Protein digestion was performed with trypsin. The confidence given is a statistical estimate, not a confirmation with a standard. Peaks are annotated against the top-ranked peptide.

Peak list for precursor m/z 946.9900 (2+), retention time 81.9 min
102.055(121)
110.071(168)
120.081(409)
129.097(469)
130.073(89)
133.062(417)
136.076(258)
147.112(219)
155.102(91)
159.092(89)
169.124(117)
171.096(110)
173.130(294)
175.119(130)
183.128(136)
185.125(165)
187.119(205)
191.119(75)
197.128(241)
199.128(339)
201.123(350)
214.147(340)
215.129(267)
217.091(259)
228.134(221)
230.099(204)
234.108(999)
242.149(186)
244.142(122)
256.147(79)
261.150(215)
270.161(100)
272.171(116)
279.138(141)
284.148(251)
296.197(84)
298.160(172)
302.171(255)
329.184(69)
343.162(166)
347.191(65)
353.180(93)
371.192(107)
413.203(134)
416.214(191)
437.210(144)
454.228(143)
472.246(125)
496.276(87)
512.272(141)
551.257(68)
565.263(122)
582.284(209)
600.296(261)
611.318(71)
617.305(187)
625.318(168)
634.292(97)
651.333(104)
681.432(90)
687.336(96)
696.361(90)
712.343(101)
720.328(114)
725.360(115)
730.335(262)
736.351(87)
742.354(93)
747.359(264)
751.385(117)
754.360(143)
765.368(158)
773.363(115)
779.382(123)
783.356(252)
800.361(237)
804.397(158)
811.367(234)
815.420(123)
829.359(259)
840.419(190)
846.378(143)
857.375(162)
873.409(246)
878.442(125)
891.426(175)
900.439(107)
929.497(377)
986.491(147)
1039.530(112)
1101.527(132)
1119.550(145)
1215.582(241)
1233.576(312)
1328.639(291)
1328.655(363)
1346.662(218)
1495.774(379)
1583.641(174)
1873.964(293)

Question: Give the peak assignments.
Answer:
- 133.062: y(1)
- 234.108: y(2)
- 347.191: y(3)
- 242.149: b(2)
- 371.192: b(3)
- 472.246: b(4)
- 600.296: b(5)
- 747.359: b(6)
- 804.397: b(7)
- 891.426: b(8)
- 1119.550: b(10)
- 1233.576: b(11)
- 1346.662: b(12)
- 329.184: y(3)-H2O
- 416.214: y(4)-H2O
- 353.180: b(3)-H2O
- 454.228: b(4)-H2O
- 582.284: b(5)-H2O
- 730.335: b(6)-NH3
- 873.409: b(8)-H2O
- 986.491: b(9)-H2O
- 1101.527: b(10)-H2O
- 1215.582: b(11)-H2O
- 1328.655: b(12)-H2O
- 302.171: internal-SLT
- 343.162: internal-LDN
- 102.055: imm(E)
- 120.081: imm(F)

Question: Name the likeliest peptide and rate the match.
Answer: QIETQFGSLDNLISLTN, 0.90

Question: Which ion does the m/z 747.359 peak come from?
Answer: m/z 747.359 is labelled b(6), which refers to the first 6 residues (QIETQF), charge 1+.

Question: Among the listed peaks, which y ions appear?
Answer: y1, y2 and y3.

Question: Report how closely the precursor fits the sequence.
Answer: We calculate m/z 946.9836, so the error is +6.7 ppm.

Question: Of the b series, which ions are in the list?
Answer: b2, b3, b4, b5, b6, b7, b8, b10, b11 and b12.